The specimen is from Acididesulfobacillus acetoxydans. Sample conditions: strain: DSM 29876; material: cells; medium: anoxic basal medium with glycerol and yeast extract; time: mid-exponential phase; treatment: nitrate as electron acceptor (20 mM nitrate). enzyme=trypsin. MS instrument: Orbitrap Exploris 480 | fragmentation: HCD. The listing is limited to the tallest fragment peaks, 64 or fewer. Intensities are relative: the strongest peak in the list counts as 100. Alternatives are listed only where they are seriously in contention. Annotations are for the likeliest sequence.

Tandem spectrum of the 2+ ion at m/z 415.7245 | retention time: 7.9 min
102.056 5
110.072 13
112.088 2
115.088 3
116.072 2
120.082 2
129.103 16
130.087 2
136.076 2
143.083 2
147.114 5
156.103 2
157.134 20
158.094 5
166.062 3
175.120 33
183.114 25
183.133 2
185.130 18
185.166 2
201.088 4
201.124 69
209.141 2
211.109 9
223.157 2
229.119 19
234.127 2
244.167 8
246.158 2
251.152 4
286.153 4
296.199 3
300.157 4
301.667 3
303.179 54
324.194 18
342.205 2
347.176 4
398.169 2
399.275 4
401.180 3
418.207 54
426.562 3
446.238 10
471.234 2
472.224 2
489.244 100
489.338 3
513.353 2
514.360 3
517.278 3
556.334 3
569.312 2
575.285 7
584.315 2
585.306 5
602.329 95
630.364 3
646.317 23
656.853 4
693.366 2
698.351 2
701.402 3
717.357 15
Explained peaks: 175.120 [y1 +R], 246.158 [y2 +A], 303.179 [y3 +G], 418.207 [y4 +D], 489.244 [y5 +A], 602.329 [y6 +L], 301.667 [y6++], 701.402 [y7 +V], 229.119 [b2 +EV], 342.205 [b3 +L], 158.094 [y1-NH3], 286.153 [y3-NH3], 401.180 [y4-NH3], 471.234 [y5-H2O], 584.315 [y6-H2O], 585.306 [y6-NH3], 211.109 [b2-H2O], 324.194 [b3-H2O], 102.056 [a1], 201.124 [a2], 157.134 [internal-LA-CO], 185.130 [internal-LA], 300.157 [internal-LAD], 112.088 [immonium R-NH3]
Assignment: EVLADGAR
Assignment confidence: 0.99
Other contenders: none
Formula: C34H59N11O13
Calculated monoisotopic mass: 829.4294 Da
Error: +6.1 ppm
Explained intensity: 72%
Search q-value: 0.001
Source protein: NAD synthase (DEACI_2545, A0A8S0Y3A7)
Species: Acididesulfobacillus acetoxydans
Measured neutral mass: 829.434 Da